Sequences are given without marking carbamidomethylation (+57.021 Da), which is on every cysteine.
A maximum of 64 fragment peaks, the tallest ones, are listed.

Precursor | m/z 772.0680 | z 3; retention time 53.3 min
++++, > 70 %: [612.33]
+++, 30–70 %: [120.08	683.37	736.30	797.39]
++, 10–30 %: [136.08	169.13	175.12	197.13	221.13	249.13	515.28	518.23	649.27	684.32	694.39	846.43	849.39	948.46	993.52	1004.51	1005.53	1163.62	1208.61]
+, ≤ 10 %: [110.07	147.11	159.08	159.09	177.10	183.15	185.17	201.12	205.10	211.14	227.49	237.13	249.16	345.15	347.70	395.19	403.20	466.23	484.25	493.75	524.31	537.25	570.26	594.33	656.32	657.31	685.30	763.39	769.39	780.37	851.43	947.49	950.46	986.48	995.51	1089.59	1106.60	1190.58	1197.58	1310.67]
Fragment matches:
110.07 → Imm-H
120.08 → Imm-F
136.08 → Imm-Y
147.11 → y1+
159.08 → int GT
169.13 → int PV-CO
177.10 → int GF-CO
183.15 → int IP-CO
197.13 → int PV
201.12 → y2-NH3+
205.10 → int GF
211.14 → int IP
395.19 → int APPE
466.23 → int PPEAA
493.75 → y10-H2O++
515.28 → y5+
537.25 → b5+
594.33 → y6-H2O+
612.33 → y6+
683.37 → y7+
684.32 → b6+
769.39 → a7+
780.37 → b7-NH3+
797.39 → b7+
846.43 → y8+
947.49 → y9+
986.48 → y10-H2O+
993.52 → b9+
1004.51 → y10+
1089.59 → b10-NH3+
1106.60 → b10+
1163.62 → b11+
1190.58 → y12-H2O+
1208.61 → y12+
1310.67 → b12+
Putative IDs:
1. LNDGHFIPVLGFGTYAPPEAAK, 0.99
Elemental formula: C109H160N26O30 | Theoretical neutral mass: 2313.1794 Da | Precursor error: +1.2 ppm | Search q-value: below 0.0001 | From protein: NADP-dependent oxidoreductase domain-containing protein (LOC538060, A0ABI0NIP5) | Protein positions: 10-31 | Protein's organism: Bos taurus | Measured neutral mass: 2313.182 Da

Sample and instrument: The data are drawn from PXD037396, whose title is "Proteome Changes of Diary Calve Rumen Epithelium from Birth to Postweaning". organism=Bos taurus. Recorded for this sample: strain: Holstein; material: rumen epithelium. Peptides were produced with trypsin as the protease. Acquired on Q Exactive HF with HCD.